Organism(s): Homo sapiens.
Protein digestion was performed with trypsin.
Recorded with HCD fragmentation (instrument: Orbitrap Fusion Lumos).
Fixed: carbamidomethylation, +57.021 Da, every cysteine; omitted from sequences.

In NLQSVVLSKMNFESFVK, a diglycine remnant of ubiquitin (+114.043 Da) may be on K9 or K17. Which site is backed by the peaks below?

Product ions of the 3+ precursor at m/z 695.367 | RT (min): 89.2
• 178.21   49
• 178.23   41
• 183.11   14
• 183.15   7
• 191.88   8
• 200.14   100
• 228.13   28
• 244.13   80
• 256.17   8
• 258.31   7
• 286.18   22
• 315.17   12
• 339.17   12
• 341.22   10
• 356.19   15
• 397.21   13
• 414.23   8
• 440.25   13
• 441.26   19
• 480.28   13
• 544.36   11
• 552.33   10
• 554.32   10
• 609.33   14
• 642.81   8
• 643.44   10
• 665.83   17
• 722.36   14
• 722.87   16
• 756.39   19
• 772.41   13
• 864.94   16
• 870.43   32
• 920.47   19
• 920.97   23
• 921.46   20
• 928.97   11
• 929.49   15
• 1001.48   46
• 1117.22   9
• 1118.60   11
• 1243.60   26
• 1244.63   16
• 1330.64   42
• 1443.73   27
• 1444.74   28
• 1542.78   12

What is seen for y5 at 609.33, y6 at 756.39 and y8 at 1001.48 fits K9 and does not fit K17. The answer is K9, corresponding to NLQSVVLSK(gg)MNFESFVK.

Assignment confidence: near certain
Peak labels:
200.14 a2
228.13 b2
286.18 SVV internal
315.17 QSV internal
339.17 b3-NH3
356.19 b3
414.23 QSVV internal
480.28 y4
609.33 y5
665.83 y10++
722.36 y11++
756.39 y6
864.94 y14++
870.43 y7
920.47 y15-NH3++
920.97 y15-NH3++ isotope
928.97 y15++
1001.48 y8
1243.60 y9
1330.64 y10
1443.73 y11
1444.74 y11 isotope
1542.78 y12